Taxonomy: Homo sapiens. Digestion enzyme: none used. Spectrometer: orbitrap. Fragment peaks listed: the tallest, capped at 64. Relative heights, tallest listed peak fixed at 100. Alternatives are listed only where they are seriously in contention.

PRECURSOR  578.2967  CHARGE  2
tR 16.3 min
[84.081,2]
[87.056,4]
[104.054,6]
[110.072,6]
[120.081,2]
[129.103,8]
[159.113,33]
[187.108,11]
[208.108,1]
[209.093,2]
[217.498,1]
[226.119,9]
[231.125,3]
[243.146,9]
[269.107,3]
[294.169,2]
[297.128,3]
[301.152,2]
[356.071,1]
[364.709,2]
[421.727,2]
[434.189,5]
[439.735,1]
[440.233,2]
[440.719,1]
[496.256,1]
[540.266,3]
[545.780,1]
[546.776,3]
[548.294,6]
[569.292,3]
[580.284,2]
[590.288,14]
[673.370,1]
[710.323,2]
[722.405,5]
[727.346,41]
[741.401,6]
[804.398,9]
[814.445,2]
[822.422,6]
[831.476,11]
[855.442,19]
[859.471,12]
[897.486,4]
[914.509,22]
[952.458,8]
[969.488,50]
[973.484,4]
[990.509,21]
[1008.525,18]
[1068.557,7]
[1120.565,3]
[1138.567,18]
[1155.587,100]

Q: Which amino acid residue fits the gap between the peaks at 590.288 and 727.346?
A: Here the gap is 137.058, a match for histidine (H) with its residue mass of 137.059.

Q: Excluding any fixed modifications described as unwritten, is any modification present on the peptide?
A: Nope.

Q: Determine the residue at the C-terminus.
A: It is phenylalanine (F).

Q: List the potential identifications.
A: SVNKHRHMF - secure

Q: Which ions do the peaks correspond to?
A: parent (1155.587); y7 (969.488); y5 (727.346); a2 (159.113); b8 (990.509); y6 (855.442); y4 (590.288); b7 (859.471); b2 (187.108); a7 (831.476); internal NK (243.146); y7-NH3 (952.458); y8 (1068.557); b5-H2O (548.294); immonium M (104.054); immonium H (110.072); b6 (722.405); y3 (434.189); b8-NH3 (973.484); immonium N (87.056); internal HM (269.107); parent-H2O^2 (569.292); y2 (297.128); b3 (301.152); y5-NH3 (710.323); immonium F (120.081); immonium K-NH3 (84.081); b7-NH3^2 (421.727); internal HR (294.169)

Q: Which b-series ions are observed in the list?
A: b2, b3, b6, b7 and b8.

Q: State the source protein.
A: Phospholipase ABHD3 (ABHD3, Q8WU67), residues 278 to 286.

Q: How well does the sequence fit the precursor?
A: theoretical_mz=578.2956; error=+1.8 ppm.